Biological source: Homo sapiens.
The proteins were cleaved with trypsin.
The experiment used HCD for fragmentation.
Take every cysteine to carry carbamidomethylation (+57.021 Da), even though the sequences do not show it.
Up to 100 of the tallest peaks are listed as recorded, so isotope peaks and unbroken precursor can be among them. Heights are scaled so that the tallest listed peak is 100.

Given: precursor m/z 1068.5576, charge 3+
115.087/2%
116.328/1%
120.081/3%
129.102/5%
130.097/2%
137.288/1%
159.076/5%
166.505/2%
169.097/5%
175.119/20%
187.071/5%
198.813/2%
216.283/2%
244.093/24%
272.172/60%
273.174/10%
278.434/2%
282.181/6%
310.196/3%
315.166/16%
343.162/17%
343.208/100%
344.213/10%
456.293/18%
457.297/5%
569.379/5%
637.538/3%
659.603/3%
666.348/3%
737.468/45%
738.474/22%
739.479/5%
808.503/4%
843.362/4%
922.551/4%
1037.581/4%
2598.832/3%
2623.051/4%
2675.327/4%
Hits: {"DAGVPPLGSN(+0.98)VTLQVFVLDENDNAPALLAPR": "speculative, 35%", "DAGVPPLGSNVTLQVFVLDEN(+0.98)DNAPALLAPR": "speculative, 30%", "DAGVPPLGSNVTLQ(+0.98)VFVLDENDNAPALLAPR": "speculative, 20%"}
Too few site-determining ions to place the modification firmly.
Peak annotations for the first candidate: imm. F (120.081), a2 (159.076), internal AP (169.097), y1 (175.119), b2 (187.071), b3 (244.093), y2 (272.172), y2 M+1 (273.174), internal PAL (282.181), a4 (315.166), b4 (343.162), y3 (343.208), y3 M+1 (344.213), y4 (456.293), y4 M+1 (457.297), y5 (569.379), y7 (737.468), y7 M+1 (738.474), y7 M+2 (739.479), y8 (808.503), y9 (922.551), y10 (1037.581)